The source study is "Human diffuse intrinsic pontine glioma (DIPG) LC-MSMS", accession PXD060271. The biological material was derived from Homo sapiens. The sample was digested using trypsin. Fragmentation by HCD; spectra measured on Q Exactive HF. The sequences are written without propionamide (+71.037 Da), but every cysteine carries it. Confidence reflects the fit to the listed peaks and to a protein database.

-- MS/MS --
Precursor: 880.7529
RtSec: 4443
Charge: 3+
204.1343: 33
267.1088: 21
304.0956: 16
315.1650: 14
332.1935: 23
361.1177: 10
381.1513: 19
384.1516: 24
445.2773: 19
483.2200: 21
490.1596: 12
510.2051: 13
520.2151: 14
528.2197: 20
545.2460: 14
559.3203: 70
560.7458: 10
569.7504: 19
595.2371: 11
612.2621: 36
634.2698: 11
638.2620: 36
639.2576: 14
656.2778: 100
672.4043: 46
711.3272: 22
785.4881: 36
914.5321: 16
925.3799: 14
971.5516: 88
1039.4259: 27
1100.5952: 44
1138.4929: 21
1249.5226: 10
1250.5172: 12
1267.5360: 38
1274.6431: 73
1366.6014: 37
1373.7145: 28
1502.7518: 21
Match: EHNFQPGDNVEVCEGELINLQGK
Confidence: near certain
PTMs: only the fixed ones; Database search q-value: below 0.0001; Source protein: Transcription elongation factor SPT5 (SUPT5H, O00267); Residues: 417-439; Protein's organism: Homo sapiens; Neutral mass: 2639.237 Da
Peaks accounted for:
204.1343 → y2
332.1935 → y3
445.2773 → y4
559.3203 → y5
672.4043 → y6
785.4881 → y7
914.5321 → y8
971.5516 → y9
1100.5952 → y10
1274.6431 → y11
1373.7145 → y12
1502.7518 → y13
267.1088 → b2
381.1513 → b3
528.2197 → b4
656.2778 → b5
925.3799 → b8
1039.4259 → b9
520.2151 → b9^2
1138.4929 → b10
569.7504 → b10^2
1267.5360 → b11
634.2698 → b11^2
1366.6014 → b12
315.1650 → y3-NH3
510.2051 → b4-H2O
638.2620 → b5-H2O
639.2576 → b5-NH3
560.7458 → b10-H2O^2
1249.5226 → b11-H2O
1250.5172 → b11-NH3
304.0956 → internal CE
361.1177 → internal CEG
384.1516 → internal PGDN
483.2200 → internal PGDNV
490.1596 → internal CEGE
612.2621 → internal PGDNVE